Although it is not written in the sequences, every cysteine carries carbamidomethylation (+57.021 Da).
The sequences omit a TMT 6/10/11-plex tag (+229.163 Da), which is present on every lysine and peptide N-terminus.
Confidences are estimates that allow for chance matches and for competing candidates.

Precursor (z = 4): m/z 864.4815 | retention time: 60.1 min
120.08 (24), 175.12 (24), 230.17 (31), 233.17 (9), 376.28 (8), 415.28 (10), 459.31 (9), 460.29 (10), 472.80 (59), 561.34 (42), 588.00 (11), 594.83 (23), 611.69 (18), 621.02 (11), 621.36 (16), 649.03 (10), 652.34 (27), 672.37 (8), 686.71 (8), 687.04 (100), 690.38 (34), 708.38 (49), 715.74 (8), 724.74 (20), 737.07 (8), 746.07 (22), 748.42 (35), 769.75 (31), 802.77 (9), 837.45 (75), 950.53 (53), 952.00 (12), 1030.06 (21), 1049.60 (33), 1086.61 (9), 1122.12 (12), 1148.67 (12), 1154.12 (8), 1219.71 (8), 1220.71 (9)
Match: IKEDEDDKTVM[Oxidation]DLAVVLFETATLR 0.99
Bond coverage: 16 of 23 | Protein match: Endoplasmin (Hsp90b1, P08113) | Protein positions: 701-724 | Taxon: Mus musculus | Precursor neutral mass: 3453.897 Da
Ion assignments: 120.08 [Imm-F], 175.12 [y1], 230.17 [intact tag], 415.28 [b3 2+], 459.31 [internal KT], 460.29 [y4], 472.80 [b4 2+], 561.34 [y5], 588.00 [b9 3+], 594.83 [b6 2+], 621.02 [b10 3+], 621.36 [b10 3+ 13C], 652.34 [b7 2+], 672.37 [y6-H2O], 690.38 [y6], 708.38 [b12 3+], 746.07 [b13 3+], 769.75 [b14 3+], 802.77 [b15 3+], 837.45 [y7], 950.53 [y8], 1049.60 [y9], 1148.67 [y10], 1154.12 [b14 2+], 1219.71 [y11], 1220.71 [y11 13C]

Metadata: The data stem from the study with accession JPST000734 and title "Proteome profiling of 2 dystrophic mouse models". Species sampled: Mus musculus. Sample conditions: strain: C57BL/6 background; material: tibialis anterior muscle; health: mixed: healthy and Duchenne muscular dystrophy models; time: 16 weeks of age; multiplexed genotypes: wild type, mdx, mdx52 (3 mice each); fraction: IEF fraction 29. Protein cleavage by trypsin. MS/MS on Q Exactive, fragmentation by HCD.